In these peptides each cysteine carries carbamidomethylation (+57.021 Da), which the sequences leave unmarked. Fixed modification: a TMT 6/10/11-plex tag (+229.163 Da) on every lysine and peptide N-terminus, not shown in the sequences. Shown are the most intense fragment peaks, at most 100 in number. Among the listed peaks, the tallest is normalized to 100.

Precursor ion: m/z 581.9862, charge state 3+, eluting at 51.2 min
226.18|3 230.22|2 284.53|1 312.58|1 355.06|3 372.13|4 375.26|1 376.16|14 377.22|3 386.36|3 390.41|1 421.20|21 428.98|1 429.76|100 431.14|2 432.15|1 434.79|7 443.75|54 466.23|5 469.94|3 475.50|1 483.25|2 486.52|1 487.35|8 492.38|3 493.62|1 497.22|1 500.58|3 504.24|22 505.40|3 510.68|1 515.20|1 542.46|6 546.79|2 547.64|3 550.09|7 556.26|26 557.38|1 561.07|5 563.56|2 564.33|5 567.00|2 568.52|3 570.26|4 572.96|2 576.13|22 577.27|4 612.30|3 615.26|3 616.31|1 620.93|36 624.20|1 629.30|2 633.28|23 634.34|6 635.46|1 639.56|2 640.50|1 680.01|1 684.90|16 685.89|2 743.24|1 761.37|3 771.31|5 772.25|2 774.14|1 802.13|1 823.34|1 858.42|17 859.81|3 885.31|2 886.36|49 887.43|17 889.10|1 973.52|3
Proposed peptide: VHTGFDPQEQK (0.99)
Monoisotopic mass: 1742.9357 Da; Precursor error: +0.6 ppm; Share of listed intensity explained: 80%; Bonds covered: 7 of 10; Observed mass: 1742.937 Da
Ion assignments:
- 376.16: y1
- 504.24: y2
- 633.28: y3
- 761.37: y4
- 858.42: y5
- 429.76: y5^2
- 973.52: y6
- 487.35: y6^2
- 466.23: b2
- 771.31: b5
- 386.36: b5^2
- 886.36: b6
- 443.75: b6^2
- 492.38: b7^2
- 556.26: b8^2
- 620.93: b9^2
- 684.90: b10^2
- 615.26: y3-H2O
- 421.20: y5-NH3^2 or y5-H2O^2
- 576.13: parent-H2O^3
- 505.40: y2 isotope
- 616.31: y3-H2O isotope
- 634.34: y3 isotope
- 772.25: b5 isotope
- 887.43: b6 isotope

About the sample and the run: Organisms in this study: Homo sapiens and Mus musculus. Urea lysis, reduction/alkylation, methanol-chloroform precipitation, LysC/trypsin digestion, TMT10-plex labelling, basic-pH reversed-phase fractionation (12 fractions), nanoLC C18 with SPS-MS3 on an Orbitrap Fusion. Digestion was done with trypsin. Spectra were acquired by CID fragmentation. Fragments were measured at unit resolution, so match them within 0.5 m/z.